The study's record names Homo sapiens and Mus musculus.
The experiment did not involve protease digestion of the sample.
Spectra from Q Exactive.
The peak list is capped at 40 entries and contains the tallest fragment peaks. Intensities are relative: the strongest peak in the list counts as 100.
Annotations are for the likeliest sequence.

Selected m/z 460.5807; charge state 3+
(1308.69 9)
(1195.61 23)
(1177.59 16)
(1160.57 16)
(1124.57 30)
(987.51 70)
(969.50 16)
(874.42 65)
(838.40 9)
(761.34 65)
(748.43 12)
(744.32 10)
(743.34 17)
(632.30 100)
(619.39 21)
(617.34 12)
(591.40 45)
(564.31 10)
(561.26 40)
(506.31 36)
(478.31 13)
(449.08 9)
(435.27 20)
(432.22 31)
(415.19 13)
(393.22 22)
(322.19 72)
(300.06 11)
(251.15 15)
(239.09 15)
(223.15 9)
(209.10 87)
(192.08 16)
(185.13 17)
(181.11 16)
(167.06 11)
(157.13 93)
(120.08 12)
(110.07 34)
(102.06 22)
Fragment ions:
632.30  y5
157.13  a2
209.10  int(AH)
322.19  int(LAH)
987.51  y8
874.42  y7
761.34  y6
591.40  a6
561.26  y4
506.31  b5
110.07  Imm-H
432.22  y3
1124.57  y9
1195.61  y10
102.06  Imm-E
393.22  b4
619.39  b6
435.27  int(LAHL)
743.34  y6-H2O
185.13  b2
1177.59  y10-H2O
181.11  int(AH-CO)
969.50  y8-H2O
251.15  int(HL)
478.31  a5
415.19  y3-NH3
748.43  b7
744.32  y6-NH3
223.15  int(HL-CO)
1308.69  y11
Best hit: ALAHLLEAERQE, 0.99
Calculated mass: 1378.7205 Da
Share of listed intensity explained: 90%
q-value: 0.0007